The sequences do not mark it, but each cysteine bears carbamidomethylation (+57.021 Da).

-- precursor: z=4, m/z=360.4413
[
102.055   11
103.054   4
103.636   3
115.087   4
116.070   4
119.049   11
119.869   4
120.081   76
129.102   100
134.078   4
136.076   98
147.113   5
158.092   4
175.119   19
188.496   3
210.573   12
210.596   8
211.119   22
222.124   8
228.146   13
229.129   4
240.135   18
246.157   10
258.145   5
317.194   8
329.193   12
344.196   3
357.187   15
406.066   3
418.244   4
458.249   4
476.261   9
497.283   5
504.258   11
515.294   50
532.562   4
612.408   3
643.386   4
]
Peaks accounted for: 175.119 [y(1)], 246.157 [y(2)], 317.194 [y(3)], 418.244 [y(4)], 515.294 [y(5)], 643.386 [y(6)], 258.145 [y(7)^3+], 228.146 [b(2)], 357.187 [b(3)], 504.258 [b(4)], 158.092 [y(1)-NH3], 229.129 [y(2)-NH3], 497.283 [y(5)-H2O], 211.119 [b(2)-NH3], 329.193 [a(3)], 476.261 [a(4)], 102.055 [immonium E], 120.081 [immonium F], 136.076 [immonium Y]
Proposed sequence: AREFYEKPTAAR
ID confidence: 99%
Close rivals: none in contention
PTMs: none | Molecular formula: C64H99N19O19 | Bonds covered: 10 of 11 | Organism: Cupriavidus necator | Neutral mass: 1437.736 Da | Order taken from the database: A1-R2

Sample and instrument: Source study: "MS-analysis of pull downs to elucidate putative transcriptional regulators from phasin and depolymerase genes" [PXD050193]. Sample organism: Cupriavidus necator H16. Sample conditions: strain: Re2058/pCB113 (derived from H16); material: promoter pull-down eluate from crude protein extract; medium: mineral salts medium with canola oil and urea; treatment: promoter DNA pull-down. Protease used: trypsin. MS used: Q Exactive HF. The software merged each recognised isotope cluster into one peak at charge 1.